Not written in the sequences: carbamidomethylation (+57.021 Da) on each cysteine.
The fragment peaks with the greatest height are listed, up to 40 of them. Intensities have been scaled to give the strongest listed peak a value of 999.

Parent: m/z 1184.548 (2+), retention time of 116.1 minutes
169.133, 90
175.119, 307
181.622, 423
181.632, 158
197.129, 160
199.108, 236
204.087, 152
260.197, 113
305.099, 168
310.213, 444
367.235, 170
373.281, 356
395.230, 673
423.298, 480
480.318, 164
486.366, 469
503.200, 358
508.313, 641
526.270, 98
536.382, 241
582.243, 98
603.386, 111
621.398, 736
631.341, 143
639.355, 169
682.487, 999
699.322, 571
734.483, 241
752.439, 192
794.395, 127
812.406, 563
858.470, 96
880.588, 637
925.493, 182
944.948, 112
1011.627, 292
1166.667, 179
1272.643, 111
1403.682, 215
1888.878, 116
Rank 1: TSGFSPDCIMDDAINILQNEK (90%)
Molecular formula: C99H158N26O37S2; Matched intensity: 7%; Cleavages seen: 5 of 20; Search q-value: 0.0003
What each peak is:
* 1403.682 = y12
* 631.341 = y5
* 1888.878 = y16
* 944.948 = y16^2+
* 1272.643 = y11
* 858.470 = y7

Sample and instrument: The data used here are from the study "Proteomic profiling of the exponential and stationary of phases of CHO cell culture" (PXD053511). Source species: Cricetulus griseus. Sample details: strain: CHO-K1GS (non-antibody producing); material: cell pellet; medium: CD FortiCHO with 4 mM L-glutamine; treatment: cycloheximide before harvest; dose: 100 µg/ml for 5 min; time: 96 h (exponential phase). Enzyme: trypsin. Instrument = Orbitrap Eclipse; fragmentation = HCD.